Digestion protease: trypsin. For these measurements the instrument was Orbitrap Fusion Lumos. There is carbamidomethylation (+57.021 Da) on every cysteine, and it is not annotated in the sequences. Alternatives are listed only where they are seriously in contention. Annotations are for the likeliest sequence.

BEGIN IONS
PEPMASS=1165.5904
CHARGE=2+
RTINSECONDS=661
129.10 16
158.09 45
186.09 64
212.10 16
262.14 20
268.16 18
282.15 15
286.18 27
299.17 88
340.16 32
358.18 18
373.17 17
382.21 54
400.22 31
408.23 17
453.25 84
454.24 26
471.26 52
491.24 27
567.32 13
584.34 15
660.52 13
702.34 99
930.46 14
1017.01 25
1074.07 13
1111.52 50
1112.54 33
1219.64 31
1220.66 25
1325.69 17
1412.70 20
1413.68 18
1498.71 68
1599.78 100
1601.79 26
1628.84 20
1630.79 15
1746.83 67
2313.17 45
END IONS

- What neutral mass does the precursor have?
  2329.166 Da, the result of (m/z minus 1.00728) times 2.

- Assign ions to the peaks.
  129.10 -> y1-H2O, 158.09 -> a2, 186.09 -> b2, 212.10 -> int(PN), 262.14 -> y2, 268.16 -> int(ALT-H2O), 282.15 -> b3-NH3, 286.18 -> int(ALT), 299.17 -> b3, 340.16 -> int(QPN), 373.17 -> y3-NH3, 382.21 -> b4-H2O, 400.22 -> b4, 453.25 -> b5-H2O, 454.24 -> b5-NH3, 471.26 -> b5, 491.24 -> y4, 567.32 -> b6-NH3, 584.34 -> b6, 702.34 -> y6, 930.46 -> y17++, 1111.52 -> y10, 1219.64 -> b12, 1498.71 -> y14, 1599.78 -> y15, 1628.84 -> b16, 1746.83 -> y16

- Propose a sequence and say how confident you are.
  NALTALFTSSGRPPSQPNTQDK [99%]

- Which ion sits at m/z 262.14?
  m/z 262.14 is assigned as y2, that is, the last 2 residues (DK), charge 1+.

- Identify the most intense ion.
  Ion: y15. m/z: 1599.78. Corresponds to the last 15 residues (TSSGRPPSQPNTQDK), charge 1+.

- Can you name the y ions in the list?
  y2, y4, y6, y10, y14, y15, y16 and y17.